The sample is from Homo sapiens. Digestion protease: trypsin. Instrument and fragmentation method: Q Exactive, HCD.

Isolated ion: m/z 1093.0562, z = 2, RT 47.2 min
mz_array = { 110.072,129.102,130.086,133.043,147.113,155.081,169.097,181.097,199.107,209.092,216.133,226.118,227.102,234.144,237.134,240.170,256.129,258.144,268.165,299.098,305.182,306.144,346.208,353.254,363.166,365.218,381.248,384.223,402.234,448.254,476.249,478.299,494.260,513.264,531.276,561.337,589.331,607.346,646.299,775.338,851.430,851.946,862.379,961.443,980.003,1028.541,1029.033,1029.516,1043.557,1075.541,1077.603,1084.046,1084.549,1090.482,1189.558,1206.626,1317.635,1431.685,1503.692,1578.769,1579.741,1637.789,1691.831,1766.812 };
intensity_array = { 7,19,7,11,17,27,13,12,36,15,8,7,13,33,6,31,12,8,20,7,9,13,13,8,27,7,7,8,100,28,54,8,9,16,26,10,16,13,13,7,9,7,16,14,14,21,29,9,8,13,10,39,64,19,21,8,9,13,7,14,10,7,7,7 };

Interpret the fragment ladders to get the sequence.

At charge 2+, a precursor m/z of 1093.0562 gives a neutral mass of 2184.098 Da.

Start at 19.018 (water plus a proton) and follow the y series from the C-terminus:
y1 147.113: +128.095 = K
y2 234.144: +87.031 = S
y3 305.182: +71.038 = A
y4 402.234: +97.052 = P
y5 531.276: +129.042 = E
y6 646.299: +115.023 = D
y7 775.338: +129.039 = E
y8 862.379: +87.041 = S
y9 961.443: +99.064 = V
y10 1090.482: +129.039 = E
y11 1189.558: +99.076 = V
y12 1317.635: +128.077 = K
y13 1431.685: +114.050 = N
y14 1578.769: +147.084 = F
Taking the last y ion from MH+ leaves 606.34 = an open gap

b series, N-terminal residue first, counted from a proton (1.007):
b2 227.102: +226.095 = perhaps E + P (order unknown)
b(n) 494.260: +267.158 = an open gap
b(n) 607.346: +113.086 = L/I

What the steps support is [gap 226.095][gap 267.158]LFNKVEVSEDEPASK; they leave the rest open. Each L may be isoleucine.

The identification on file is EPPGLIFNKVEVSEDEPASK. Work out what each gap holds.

Gap 226.095 -> EP (226.095)
Gap 267.158 -> PGL (267.158)
Whole peptide: calculated 2184.095 Da, measured 2184.098.

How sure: firm
Peak annotations: 402.234 [y4]; 1084.549 [prec-NH3++]; 476.249 [b5-H2O]; 1084.046 [prec-H2O++]; 199.107 [a2]; 234.144 [y2]; 155.081 [int. PG]; 363.166 [b4-H2O]; 531.276 [y5]; 1189.558 [y11]; 1028.541 [y19++]; 268.165 [int. PGL]; 129.102 [y1-H2O]; 1090.482 [y10]; 147.113 [y1]; 589.331 [b6-H2O]; 513.264 [y5-H2O]; 862.379 [y8]; 209.092 [b2-H2O]; 980.003 [y18++]; 1578.769 [y14]; 961.443 [y9]; 1431.685 [y13]; 227.102 [b2]; 306.144 [b3-H2O]; 169.097 [int. PA]; 646.299 [y6]; 607.346 [b6]; 256.129 [int. PAS]; 1077.603 [b10-H2O]; 494.260 [b5]; 305.182 [y3]; 851.430 [b8-NH3]; 1317.635 [y12]; 216.133 [y2-H2O]; 384.223 [y4-H2O]; 478.299 [int. PPGLI]; 130.086 [y1-NH3]; 775.338 [y7]; 365.218 [int. PPGL]; 1691.831 [y15]; 381.248 [int. PGLI]; 1637.789 [b15-NH3]